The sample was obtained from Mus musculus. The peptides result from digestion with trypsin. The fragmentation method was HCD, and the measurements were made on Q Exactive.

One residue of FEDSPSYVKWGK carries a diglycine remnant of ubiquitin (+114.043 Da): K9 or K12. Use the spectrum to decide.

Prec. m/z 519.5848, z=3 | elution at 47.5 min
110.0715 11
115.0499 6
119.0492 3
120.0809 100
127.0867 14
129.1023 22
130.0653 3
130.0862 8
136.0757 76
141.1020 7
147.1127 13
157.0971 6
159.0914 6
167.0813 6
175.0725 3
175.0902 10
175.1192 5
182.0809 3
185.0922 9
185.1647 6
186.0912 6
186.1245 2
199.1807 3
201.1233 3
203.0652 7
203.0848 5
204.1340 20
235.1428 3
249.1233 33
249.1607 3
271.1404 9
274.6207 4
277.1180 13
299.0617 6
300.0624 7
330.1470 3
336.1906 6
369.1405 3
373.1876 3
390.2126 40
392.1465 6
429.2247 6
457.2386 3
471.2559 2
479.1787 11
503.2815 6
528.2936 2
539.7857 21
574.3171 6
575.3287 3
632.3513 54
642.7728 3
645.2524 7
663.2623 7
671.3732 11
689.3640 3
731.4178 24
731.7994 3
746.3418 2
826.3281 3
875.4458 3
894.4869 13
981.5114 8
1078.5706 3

The site is K9: FEDSPSYVK[GG]WGK. Take y1 at 147.1127, y2 at 204.1340 and y3 at 390.2126: this evidence fits K9 and not K12.

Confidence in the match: confident
Interpreted peaks: 120.0809 imm F, 129.1023 y1-H2O, 130.0862 y1-NH3, 136.0757 imm Y, 147.1127 y1, 157.0971 internal SP-CO, 159.0914 imm W, 167.0813 internal SP-H2O, 175.0725 internal DS-CO, 185.0922 internal SP, 186.1245 y2-H2O, 203.0652 internal DS, 204.1340 y2, 249.1233 a2, 277.1180 b2, 373.1876 y3-NH3, 390.2126 y3, 392.1465 b3, 429.2247 internal K[GG]W, 479.1787 b4, 528.2936 internal VK[GG]W, 539.7857 y8++, 632.3513 y4, 645.2524 b6-H2O, 663.2623 b6, 689.3640 internal PSYVK[GG], 731.4178 y5, 826.3281 b7, 875.4458 internal PSYVK[GG]W, 894.4869 y6, 981.5114 y7, 1078.5706 y8